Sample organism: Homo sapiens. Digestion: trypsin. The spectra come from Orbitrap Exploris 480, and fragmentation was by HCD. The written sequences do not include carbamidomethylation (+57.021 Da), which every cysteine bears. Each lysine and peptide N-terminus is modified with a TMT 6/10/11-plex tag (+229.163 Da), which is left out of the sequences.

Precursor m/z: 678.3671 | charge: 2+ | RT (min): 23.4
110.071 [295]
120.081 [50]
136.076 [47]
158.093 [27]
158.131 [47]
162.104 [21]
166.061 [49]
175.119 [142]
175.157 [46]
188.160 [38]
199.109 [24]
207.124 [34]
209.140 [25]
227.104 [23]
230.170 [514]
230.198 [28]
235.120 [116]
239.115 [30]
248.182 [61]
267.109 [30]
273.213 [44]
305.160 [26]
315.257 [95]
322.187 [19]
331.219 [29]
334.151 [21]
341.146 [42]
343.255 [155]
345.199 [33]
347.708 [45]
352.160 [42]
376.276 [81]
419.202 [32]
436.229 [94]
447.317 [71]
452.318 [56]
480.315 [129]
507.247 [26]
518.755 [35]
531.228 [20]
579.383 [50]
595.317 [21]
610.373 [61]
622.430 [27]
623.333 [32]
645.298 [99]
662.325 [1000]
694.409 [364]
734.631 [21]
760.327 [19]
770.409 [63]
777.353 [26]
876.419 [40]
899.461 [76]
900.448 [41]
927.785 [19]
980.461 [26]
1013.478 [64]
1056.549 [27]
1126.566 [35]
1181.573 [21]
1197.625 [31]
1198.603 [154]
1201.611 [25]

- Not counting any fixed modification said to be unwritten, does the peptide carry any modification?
  Nope.

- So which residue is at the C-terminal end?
  R, that is, arginine.

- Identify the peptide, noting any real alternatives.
  LHVDPENFR (prob. 0.99)

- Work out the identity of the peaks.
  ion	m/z
y1 +R	175.119
y2 +F	322.187
y3 +N	436.229
y5 +PE	662.325
y6 +D	777.353
y7 +V	876.419
y8 +H	1013.478
y8++	507.247
b1 +L	343.255
b2 +H	480.315
b3 +V	579.383
b4 +D	694.409
b4++	347.708
y1-NH3	158.093
y2-NH3	305.160
y3-NH3	419.202
y5-NH3	645.298
y6-NH3	760.327
a1	315.257
a2	452.318
int(PE-CO)	199.109
int(PE)	227.104
int(PEN)	341.146
int(HVD)	352.160
imm(H)	110.071
imm(F)	120.081
tag ion	230.170

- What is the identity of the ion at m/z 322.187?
  m/z 322.187 is identified as y2, representing the last 2 residues (FR), charge 1+.

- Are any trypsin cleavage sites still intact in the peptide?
  None were missed.